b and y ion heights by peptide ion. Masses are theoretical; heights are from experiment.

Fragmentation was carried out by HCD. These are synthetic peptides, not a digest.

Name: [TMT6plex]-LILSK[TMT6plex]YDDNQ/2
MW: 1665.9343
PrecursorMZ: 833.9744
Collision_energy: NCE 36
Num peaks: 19
147.0764 2 y1
261.1194 1 y2
343.2543 81 b1
456.3383 55 b2
507.3598 13 b5++
569.4224 35 b3
588.8915 11 b6++
646.4049 72 b7++
654.2366 1 y5
656.4544 15 b4
703.9184 100 b8++
760.9399 28 b9++
1011.4944 11 y6
1013.7123 2 b5
1098.5265 26 y7
1176.7756 1 b6
1211.6106 29 y8
1324.6946 23 y9
1406.8296 2 b8

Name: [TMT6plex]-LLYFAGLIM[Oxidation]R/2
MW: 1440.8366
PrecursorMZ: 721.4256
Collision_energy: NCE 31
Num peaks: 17
175.1190 43 y1
322.1544 3 y2
343.2543 100 b1
435.2384 2 y3
456.3383 79 b2
605.3439 8 y5
619.4017 45 b3
676.3810 14 y6
766.4701 30 b4
823.4495 17 y7
837.5072 23 b5
894.5287 48 b6
986.5128 23 y8
1007.6127 55 b7
1099.5969 26 y9
1120.6968 28 b8
1267.7322 4 b9

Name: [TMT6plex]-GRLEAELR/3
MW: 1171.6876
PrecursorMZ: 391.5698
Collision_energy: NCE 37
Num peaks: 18
175.1190 79 y1
222.1500 29 b2++
278.6920 2 b3++
287.1917 9 b1
288.2030 100 y2
343.2133 39 b4++
378.7319 21 b5++
417.2456 20 y3
443.2532 66 b6++
443.7589 30 y7++
488.2827 48 y4
499.7953 8 b7++
617.3253 24 y5
685.4194 2 b4
730.4094 17 y6
756.4565 1 b5
885.4991 3 b6
886.5105 1 y7

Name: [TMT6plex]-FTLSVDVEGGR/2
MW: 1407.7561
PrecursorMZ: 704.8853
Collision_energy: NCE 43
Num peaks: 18
175.1190 96 y1
232.1404 6 y2
289.1619 68 y3
377.2386 39 b1
418.2045 9 y4
478.2863 45 b2
517.2729 100 y5
591.3704 24 b3
632.2998 11 y6
678.4024 33 b4
731.3682 6 y7
777.4708 6 b5
818.4003 9 y8
892.4977 47 b6
931.4843 6 y9
991.5662 6 b7
1032.5320 10 y10
1234.6517 4 b10

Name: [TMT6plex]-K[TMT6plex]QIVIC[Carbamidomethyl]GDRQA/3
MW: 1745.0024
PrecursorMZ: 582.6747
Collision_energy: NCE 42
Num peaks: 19
218.1135 4 y2
294.2177 34 b1++
358.2470 100 b2++
374.2146 64 y3
414.7890 97 b3++
464.3232 84 b4++
520.8652 35 b5++
546.2631 14 y5
587.4281 18 b1
600.8806 26 b6++
686.9048 32 b8++
706.2937 26 y6
715.4867 8 b2
819.3777 35 y7
828.5707 7 b3
918.4462 26 y8
927.6392 7 b4
1031.5303 7 y9
1159.5889 11 y10

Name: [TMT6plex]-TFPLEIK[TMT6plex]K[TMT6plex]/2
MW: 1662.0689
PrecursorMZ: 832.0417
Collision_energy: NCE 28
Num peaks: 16
331.2179 59 b1
376.2757 25 y1
478.2863 100 b2
488.3338 4 y4++
593.4022 49 y6++
644.4075 22 b7++
666.9364 45 y7++
688.4232 15 b4
733.5336 16 y2
817.4657 33 b5
846.6177 31 y3
930.5498 13 b6
975.6603 12 y4
1185.7971 72 y6
1287.8077 5 b7
1332.8655 16 y7

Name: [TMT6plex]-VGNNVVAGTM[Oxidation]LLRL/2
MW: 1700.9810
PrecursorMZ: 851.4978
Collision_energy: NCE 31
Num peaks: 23
288.2030 10 y2
329.2386 100 b1
386.2601 23 b2
401.2871 8 y3
500.3030 26 b3
514.3712 9 y4
614.3459 41 b4
661.4066 2 y5
713.4144 60 b5
762.4542 14 y6
785.9505 41 b13++
812.4828 79 b6
883.5199 43 b7
890.5128 21 y8
940.5413 12 b8
989.5812 16 y9
1041.5890 10 b9
1088.6497 7 y10
1188.6244 6 b10
1202.6925 3 y11
1301.7085 3 b11
1316.7355 3 y12
1373.7570 20 y13

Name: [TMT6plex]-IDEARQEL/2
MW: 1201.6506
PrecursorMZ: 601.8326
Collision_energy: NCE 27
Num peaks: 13
132.1019 8 y1
343.2543 22 b1
389.2031 7 y3
407.7346 49 b5++
458.2812 74 b2
471.7639 23 b6++
536.2852 100 b7++
587.3238 87 b3
616.3413 80 y5
658.3609 11 b4
745.3839 59 y6
814.4620 9 b5
860.4108 26 y7